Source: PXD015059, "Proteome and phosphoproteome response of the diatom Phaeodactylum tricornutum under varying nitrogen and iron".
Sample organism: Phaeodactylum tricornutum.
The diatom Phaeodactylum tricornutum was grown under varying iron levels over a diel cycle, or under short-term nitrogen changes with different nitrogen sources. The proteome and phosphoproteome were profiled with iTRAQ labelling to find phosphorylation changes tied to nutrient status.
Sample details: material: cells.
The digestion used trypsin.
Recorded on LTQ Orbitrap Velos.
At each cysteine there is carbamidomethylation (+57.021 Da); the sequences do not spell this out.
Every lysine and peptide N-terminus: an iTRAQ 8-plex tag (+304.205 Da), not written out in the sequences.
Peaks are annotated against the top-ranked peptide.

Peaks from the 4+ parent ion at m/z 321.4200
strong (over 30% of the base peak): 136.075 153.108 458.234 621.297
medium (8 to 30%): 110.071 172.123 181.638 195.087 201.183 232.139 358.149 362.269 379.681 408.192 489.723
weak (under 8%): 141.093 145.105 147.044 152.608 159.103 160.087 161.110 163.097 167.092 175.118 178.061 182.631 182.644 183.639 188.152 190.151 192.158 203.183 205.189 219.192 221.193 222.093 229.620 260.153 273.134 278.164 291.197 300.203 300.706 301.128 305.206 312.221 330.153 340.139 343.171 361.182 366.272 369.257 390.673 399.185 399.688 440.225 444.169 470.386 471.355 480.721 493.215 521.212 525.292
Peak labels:
175.118 y1 +R
232.139 y2 +G
361.182 y3 +E
458.234 y4 +P
229.620 y4^2+
621.297 y5 +Y
379.681 y6^2+ +H
408.192 y7^2+ +G
525.292 b2 +YG
343.171 y3-H2O
440.225 y4-H2O
399.185 y7-H2O^2+
358.149 int GHY
110.071 imm. H
136.075 imm. Y
Top candidate: YGHYPEGR (very likely, 90%)
PTMs: only the fixed ones
Precursor mass error: +7.8 ppm
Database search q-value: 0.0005
Taxon: Phaeodactylum tricornutum
Neutral mass: 1281.651 Da